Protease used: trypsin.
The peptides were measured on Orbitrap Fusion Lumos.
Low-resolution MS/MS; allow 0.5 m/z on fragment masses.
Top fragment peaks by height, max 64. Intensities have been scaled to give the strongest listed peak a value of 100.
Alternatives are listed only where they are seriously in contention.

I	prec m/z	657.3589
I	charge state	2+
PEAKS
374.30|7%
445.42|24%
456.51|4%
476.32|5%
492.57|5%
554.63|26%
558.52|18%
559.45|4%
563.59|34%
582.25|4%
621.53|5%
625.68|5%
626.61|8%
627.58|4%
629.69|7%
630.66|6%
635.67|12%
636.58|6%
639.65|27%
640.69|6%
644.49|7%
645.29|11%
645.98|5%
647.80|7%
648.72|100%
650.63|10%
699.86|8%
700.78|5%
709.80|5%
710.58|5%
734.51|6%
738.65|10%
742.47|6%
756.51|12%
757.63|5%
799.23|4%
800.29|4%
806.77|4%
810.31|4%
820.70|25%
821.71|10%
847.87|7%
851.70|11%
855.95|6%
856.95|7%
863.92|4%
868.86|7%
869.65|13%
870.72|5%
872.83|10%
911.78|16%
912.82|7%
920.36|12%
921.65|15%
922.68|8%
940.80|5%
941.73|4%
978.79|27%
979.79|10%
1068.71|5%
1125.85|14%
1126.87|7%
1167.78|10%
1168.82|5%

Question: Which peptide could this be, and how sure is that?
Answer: TSFGTYVLAQVK, probability 99%

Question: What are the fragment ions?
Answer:
374.30 y3
445.42 y4
476.32 b5-H2O
554.63 y10-H2O++
558.52 y5
559.45 y5 13C
563.59 y10++
648.72 prec-H2O++
756.51 b7
757.63 b7 13C
820.70 y7
821.71 y7 13C
869.65 b8
870.72 b8 13C
921.65 y8
978.79 y9
979.79 y9 13C
1068.71 b10
1125.85 y10
1126.87 y10 13C
1167.78 b11
1168.82 b11 13C

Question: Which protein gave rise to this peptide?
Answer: Probable glutamyl endopeptidase, chloroplastic (SELMODRAFT_135368, D8TA80), residues 428 to 439 (not unique: other genes encoding it, 1).

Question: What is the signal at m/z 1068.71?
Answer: The peak at m/z 1068.71 is b10: the first 10 residues (TSFGTYVLAQ), charge 1+.